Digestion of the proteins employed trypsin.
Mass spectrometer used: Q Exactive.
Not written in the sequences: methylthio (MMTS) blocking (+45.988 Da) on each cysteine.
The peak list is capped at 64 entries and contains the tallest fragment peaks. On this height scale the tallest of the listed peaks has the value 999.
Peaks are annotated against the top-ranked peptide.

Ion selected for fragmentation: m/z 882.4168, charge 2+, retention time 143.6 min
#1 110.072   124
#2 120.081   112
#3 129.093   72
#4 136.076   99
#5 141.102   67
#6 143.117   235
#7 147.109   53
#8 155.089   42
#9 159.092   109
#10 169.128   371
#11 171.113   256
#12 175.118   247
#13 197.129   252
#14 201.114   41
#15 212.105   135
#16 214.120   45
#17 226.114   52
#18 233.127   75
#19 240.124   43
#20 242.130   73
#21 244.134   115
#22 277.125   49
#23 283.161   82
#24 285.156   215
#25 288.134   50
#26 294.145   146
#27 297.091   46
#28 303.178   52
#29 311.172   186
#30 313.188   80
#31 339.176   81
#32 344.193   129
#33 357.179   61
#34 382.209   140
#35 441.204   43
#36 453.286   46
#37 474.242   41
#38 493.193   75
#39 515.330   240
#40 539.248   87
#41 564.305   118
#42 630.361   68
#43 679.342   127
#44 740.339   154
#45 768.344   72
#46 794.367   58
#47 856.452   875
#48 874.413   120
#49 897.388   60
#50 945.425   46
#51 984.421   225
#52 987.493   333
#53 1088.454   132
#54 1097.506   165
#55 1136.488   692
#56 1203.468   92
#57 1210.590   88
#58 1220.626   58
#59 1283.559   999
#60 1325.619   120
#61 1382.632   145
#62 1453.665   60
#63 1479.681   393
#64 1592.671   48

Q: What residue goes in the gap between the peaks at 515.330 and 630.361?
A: The spacing of 115.031 matches aspartate (D), whose residue mass is 115.027.

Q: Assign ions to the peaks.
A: 120.081 [immonium F], 143.117 [a2], 171.113 [b2], 175.118 [y1], 197.129 [int PV], 212.105 [int NP], 214.120 [int VN], 285.156 [b3], 303.178 [y2], 311.172 [int VNP], 382.209 [b4], 493.193 [int PVFC], 515.330 [y4], 630.361 [y5], 740.339 [y12++], 856.452 [y7], 987.493 [y8], 1136.488 [y9], 1283.559 [y10], 1382.632 [y11], 1479.681 [y12]

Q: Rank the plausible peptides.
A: AVNPVFCMPEDVLQR
Match confidence: 99%
Close rivals: -

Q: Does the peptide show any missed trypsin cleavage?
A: The peptide contains none.